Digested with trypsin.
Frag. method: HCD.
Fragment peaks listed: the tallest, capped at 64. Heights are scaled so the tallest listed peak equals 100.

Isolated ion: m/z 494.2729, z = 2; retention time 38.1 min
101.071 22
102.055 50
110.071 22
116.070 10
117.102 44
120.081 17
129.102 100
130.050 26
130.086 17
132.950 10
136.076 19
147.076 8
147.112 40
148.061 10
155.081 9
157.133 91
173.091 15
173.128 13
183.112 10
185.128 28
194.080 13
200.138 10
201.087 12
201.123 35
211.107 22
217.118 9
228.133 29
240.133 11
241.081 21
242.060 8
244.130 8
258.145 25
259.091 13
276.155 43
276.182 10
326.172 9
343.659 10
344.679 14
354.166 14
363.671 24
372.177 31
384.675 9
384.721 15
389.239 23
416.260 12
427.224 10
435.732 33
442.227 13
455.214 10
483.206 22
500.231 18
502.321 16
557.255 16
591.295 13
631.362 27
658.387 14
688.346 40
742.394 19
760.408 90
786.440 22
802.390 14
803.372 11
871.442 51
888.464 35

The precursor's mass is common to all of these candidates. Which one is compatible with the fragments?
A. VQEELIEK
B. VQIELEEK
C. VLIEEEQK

It's A: VQEELIEK.

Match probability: 99%
Peaks accounted for: {"147.11": "y(1)+", "276.16": "y(2)+", "389.24": "y(3)+", "502.32": "y(4)+", "631.36": "y(5)+", "760.41": "y(6)+", "888.46": "y(7)+", "228.13": "b(2)+", "129.10": "y(1)-H2O+", "130.09": "y(1)-NH3+", "258.15": "y(2)-H2O+", "742.39": "y(6)-H2O+", "871.44": "y(7)-NH3+", "435.73": "y(7)-H2O++", "211.11": "b(2)-NH3+", "200.14": "a(2)+", "354.17": "internal EEL-H2O", "372.18": "internal EEL", "500.23": "internal QEEL", "101.07": "Q immonium", "102.06": "E immonium"}